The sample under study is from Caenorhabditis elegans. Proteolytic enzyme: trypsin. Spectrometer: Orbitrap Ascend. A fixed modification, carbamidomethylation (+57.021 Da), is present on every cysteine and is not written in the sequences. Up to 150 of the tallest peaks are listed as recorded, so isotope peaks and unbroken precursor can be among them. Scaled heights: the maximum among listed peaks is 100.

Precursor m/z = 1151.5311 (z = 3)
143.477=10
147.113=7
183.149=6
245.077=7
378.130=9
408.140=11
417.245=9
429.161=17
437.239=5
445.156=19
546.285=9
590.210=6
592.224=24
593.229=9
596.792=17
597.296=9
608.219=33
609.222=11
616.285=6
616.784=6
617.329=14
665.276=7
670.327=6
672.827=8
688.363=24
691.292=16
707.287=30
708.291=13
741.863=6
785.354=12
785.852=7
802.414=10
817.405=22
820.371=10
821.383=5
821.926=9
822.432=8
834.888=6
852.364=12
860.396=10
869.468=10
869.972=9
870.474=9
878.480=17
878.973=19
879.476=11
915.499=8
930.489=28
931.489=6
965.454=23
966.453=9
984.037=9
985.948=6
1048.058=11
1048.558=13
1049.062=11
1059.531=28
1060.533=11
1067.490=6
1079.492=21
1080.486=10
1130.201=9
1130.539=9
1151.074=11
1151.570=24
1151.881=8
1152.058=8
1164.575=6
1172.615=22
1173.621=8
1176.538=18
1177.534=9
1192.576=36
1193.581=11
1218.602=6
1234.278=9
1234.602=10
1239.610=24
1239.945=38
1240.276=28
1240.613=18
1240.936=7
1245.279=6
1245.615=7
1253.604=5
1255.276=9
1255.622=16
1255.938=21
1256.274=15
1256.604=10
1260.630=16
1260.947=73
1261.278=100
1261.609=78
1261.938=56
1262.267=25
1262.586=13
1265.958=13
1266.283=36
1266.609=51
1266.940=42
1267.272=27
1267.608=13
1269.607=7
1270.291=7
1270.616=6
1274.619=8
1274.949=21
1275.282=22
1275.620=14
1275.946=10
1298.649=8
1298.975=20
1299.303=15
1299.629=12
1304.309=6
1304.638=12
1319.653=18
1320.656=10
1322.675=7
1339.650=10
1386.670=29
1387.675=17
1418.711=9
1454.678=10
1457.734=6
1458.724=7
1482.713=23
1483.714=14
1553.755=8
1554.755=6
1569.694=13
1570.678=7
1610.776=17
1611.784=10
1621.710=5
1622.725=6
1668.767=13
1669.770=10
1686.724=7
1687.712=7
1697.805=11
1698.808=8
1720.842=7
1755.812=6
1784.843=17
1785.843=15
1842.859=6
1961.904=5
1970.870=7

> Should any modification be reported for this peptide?
Yes; oxidation on M4 and oxidation on M19.

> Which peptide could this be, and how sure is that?
* RQYM(ox)EQLNIFDDVSSGAYM(ox)LELEAAENGVK (highly likely)

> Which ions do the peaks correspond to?
- y1, 147.113
- int FDD, 378.130
- y4, 417.245
- y5, 546.285
- b9++, 596.792
- b9++ isotope, 597.296
- y6, 617.329
- b10++, 670.327
- y7, 688.363
- b5-NH3, 707.287
- b5-NH3 isotope, 708.291
- y13++, 741.863
- b12++, 785.354
- b12++ isotope, 785.852
- y8, 817.405
- b13++, 834.888
- b6, 852.364
- y9, 930.489
- y9 isotope, 931.489
- b7, 965.454
- b7 isotope, 966.453
- b17++, 985.948
- y10, 1059.531
- y10 isotope, 1060.533
- b18++, 1067.490
- b8, 1079.492
- b8 isotope, 1080.486
- parent-CH4SO+++, 1130.201
- parent-CH4SO+++ isotope, 1130.539
- a9, 1164.575
- y11, 1172.615
- y11 isotope, 1173.621
- b9, 1192.576
- b9 isotope, 1193.581
- y12, 1319.653
- y12 isotope, 1320.656
- b10, 1339.650
- y13-CH4SO, 1418.711
- b11, 1454.678
- y13, 1482.713
- y13 isotope, 1483.714
- y14, 1553.755
- y14 isotope, 1554.755
- b12, 1569.694
- y15, 1610.776
- y15 isotope, 1611.784
- b13, 1668.767
- b13 isotope, 1669.770
- y16, 1697.805
- y16 isotope, 1698.808
- y17-CH4SO, 1720.842
- b14, 1755.812
- y17, 1784.843
- y17 isotope, 1785.843

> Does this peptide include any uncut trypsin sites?
1, after R1.